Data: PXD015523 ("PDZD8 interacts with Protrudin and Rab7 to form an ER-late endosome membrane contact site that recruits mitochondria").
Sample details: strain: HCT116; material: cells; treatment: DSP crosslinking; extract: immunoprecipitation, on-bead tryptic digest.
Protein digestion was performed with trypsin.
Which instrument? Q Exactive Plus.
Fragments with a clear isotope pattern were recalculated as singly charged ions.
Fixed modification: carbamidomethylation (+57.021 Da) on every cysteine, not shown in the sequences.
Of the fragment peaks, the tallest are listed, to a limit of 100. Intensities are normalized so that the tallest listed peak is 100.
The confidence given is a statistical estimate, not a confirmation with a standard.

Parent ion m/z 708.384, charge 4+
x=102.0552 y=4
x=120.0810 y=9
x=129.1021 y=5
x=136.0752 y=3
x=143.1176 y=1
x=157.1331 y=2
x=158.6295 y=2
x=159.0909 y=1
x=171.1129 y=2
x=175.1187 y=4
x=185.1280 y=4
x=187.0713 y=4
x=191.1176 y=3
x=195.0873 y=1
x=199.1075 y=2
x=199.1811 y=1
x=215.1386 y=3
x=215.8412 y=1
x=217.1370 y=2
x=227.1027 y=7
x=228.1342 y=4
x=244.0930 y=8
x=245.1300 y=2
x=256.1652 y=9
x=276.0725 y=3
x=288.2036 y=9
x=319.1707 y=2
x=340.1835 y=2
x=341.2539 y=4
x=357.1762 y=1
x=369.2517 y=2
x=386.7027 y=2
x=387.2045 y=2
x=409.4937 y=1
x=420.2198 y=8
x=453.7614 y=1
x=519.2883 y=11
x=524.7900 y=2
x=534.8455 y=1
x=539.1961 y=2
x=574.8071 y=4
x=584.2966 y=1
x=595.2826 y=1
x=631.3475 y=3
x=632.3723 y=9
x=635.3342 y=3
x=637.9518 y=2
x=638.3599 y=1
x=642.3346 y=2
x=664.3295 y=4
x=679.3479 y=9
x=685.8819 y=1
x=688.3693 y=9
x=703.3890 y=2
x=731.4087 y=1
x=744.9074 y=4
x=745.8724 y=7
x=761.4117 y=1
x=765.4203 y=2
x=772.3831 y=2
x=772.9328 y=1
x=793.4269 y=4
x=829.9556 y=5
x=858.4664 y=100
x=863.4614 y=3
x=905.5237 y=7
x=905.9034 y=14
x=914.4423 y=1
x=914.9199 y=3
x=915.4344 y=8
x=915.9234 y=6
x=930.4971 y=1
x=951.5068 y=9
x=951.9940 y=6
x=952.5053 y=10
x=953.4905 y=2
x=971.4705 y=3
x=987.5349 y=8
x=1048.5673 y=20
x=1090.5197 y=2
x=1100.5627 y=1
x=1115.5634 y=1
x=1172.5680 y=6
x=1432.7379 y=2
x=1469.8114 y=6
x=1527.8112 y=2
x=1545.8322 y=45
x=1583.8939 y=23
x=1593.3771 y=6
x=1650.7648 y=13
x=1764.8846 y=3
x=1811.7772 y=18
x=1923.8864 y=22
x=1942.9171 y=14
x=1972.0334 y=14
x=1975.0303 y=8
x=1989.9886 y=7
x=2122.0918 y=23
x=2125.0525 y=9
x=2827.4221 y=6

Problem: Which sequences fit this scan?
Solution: {"GHKEIINAIDGIGGLGIGEGAPEIVTGSR": 0.98}

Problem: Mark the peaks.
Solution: immonium E (102.0552) | y1 (175.1187) | b2 (195.0873) | int(GIG) (228.1342) | int(GEG) (244.0930) | y3 (319.1707) | int(PEI) (340.1835) | int(AIDG) (357.1762) | y4 (420.2198) | y5 (519.2883) | b11^2+ (574.8071) | b12^2+ (631.3475) | y6 (632.3723) | b14^2+ (688.3693) | b15^2+ (744.9074) | y7 (761.4117) | b17^2+ (829.9556) | y8 (858.4664) | b8 (863.4614) | b20^2+ (951.5068) | y11 (1115.5634) | b16-H2O (1527.8112) | b16 (1545.8322)

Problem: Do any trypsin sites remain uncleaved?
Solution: Yes, 1; the enzyme did not cut after K3.

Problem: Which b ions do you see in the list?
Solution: b2, b8, b11, b12, b14, b15, b16, b17 and b20.

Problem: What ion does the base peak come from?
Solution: m/z 858.4664 is labelled y8, which refers to the last 8 residues (PEIVTGSR), charge 1+.